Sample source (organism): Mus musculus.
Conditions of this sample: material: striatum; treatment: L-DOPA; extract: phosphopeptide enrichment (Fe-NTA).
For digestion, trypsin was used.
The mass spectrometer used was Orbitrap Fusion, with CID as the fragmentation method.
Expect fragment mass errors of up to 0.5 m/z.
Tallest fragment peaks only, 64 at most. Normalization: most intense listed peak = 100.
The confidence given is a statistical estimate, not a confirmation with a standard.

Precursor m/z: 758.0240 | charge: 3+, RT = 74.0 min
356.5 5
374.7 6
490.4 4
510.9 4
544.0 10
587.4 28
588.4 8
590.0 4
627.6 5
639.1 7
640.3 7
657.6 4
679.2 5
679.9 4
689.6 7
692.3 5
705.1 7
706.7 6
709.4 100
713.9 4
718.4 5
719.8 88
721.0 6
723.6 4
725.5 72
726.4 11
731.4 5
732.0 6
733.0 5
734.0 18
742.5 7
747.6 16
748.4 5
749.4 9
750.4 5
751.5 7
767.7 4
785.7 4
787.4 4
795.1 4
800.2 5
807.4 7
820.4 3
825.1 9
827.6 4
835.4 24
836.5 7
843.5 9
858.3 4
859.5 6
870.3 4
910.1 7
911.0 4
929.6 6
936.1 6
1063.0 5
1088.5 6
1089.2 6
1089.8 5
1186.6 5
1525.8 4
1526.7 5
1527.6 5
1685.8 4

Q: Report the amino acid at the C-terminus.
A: Lysine, i.e. K.

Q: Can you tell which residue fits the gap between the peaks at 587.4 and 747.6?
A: The separation is 160.2, consistent with cysteine (C) with carbamidomethylation at residue mass 160.0.

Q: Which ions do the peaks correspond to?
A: y2 490.4, y3 587.4, y4 747.6, y7(2+) 544.0, y10(2+) 719.8, b6 835.4, b9 1186.6, b12 1525.8, b13 1685.8, y15-98(2+) 929.6, b9-98 1088.5, b13(2+) or y5-17 843.5, p-98(3+) 725.5, y3 13C 588.4, y4 13C 748.4, b6 13C 836.5

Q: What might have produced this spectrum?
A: (+229.16)-SETSSNPSS(+79.97)PEIC(+57.02)PNK(+229.16)
Confidence: very likely, 85%
Close rivals: (+229.16)-SETSSNPS(+79.97)SPEIC(+57.02)PNK(+229.16), long shot, 10%
Too few site-determining ions to place the modification firmly.

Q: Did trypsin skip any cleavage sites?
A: None were missed.

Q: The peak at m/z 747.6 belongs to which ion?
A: The ion observed at m/z 747.6 is y4. It represents the last 4 residues (CPNK), charge 1+.

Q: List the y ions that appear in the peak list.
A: y2, y3, y4, y7 and y10.